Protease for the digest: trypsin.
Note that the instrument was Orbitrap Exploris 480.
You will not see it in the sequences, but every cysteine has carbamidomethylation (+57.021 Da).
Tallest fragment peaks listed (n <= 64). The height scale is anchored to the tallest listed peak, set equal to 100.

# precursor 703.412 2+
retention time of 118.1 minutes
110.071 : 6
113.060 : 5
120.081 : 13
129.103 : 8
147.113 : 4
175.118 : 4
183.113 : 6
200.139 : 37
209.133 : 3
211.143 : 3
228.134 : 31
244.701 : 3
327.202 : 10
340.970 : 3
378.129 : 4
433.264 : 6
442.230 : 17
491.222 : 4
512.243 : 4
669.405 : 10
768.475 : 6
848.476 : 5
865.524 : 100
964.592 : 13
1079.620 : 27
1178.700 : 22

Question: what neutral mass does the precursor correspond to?
Neutral mass: 1404.809 Da; formula: (m/z − 1.00728) × 2.

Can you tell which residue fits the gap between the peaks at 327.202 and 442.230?
A gap of 115.028 fits aspartate (D), residue mass 115.027.

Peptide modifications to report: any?
No, none to report.

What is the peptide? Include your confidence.
NIVDVPVGPGLLGR
How sure: 99%

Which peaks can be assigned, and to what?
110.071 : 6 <unassigned>
113.060 : 5 <unassigned>
120.081 : 13 <unassigned>
129.103 : 8 <unassigned>
147.113 : 4 <unassigned>
175.118 : 4 <y1>
183.113 : 6 <unassigned>
200.139 : 37 <a2>
209.133 : 3 <unassigned>
211.143 : 3 <unassigned>
228.134 : 31 <b2>
244.701 : 3 <unassigned>
327.202 : 10 <b3>
340.970 : 3 <unassigned>
378.129 : 4 <unassigned>
433.264 : 6 <y9(2+)>
442.230 : 17 <b4>
491.222 : 4 <unassigned>
512.243 : 4 <unassigned>
669.405 : 10 <y7>
768.475 : 6 <y8>
848.476 : 5 <unassigned>
865.524 : 100 <y9>
964.592 : 13 <y10>
1079.620 : 27 <y11>
1178.700 : 22 <y12>

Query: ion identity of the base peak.
The ion y9 gives the peak at m/z 865.524; it corresponds to the last 9 residues (PVGPGLLGR), charge 1+.

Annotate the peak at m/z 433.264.
Ion: y9(2+). m/z: 433.264. Corresponds to the last 9 residues (PVGPGLLGR), charge 2+.